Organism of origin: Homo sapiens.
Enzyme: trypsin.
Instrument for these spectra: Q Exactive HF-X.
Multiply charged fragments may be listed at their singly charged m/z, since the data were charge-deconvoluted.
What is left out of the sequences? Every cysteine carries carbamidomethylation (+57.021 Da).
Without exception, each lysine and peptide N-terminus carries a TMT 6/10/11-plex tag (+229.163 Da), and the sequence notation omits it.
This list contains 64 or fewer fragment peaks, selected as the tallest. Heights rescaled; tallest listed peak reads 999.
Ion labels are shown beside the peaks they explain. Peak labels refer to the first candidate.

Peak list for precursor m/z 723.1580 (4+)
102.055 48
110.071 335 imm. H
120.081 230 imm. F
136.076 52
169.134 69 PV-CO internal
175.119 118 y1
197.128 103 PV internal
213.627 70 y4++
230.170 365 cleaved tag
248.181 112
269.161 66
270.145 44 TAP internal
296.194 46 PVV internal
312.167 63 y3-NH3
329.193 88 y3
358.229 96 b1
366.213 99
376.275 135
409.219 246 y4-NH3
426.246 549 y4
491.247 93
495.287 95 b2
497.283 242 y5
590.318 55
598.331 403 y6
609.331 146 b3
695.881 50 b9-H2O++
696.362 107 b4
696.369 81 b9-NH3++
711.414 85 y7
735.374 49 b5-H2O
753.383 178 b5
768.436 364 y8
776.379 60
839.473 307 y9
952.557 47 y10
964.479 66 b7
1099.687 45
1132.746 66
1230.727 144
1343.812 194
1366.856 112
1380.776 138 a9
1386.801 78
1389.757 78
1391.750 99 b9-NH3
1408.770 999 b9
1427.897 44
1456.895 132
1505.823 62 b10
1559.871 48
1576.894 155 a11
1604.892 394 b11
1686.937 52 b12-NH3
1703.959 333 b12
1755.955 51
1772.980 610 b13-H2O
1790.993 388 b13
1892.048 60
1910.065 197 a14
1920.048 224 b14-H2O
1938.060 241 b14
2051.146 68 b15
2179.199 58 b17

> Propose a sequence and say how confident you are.
1. QHNSGPNSKPVVSFIAGLTAPPGR (confidence 99%)

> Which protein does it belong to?
Succinate--CoA ligase [ADP/GDP-forming] subunit alpha, mitochondrial (SUCLG1, P53597), residues 272 to 295.

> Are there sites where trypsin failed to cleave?
Missed cleavages: none.

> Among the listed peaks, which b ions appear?
b1, b2, b3, b4, b5, b7, b9, b10, b11, b12, b13, b14, b15 and b17.

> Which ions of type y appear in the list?
y1, y3, y4, y5, y6, y7, y8, y9 and y10.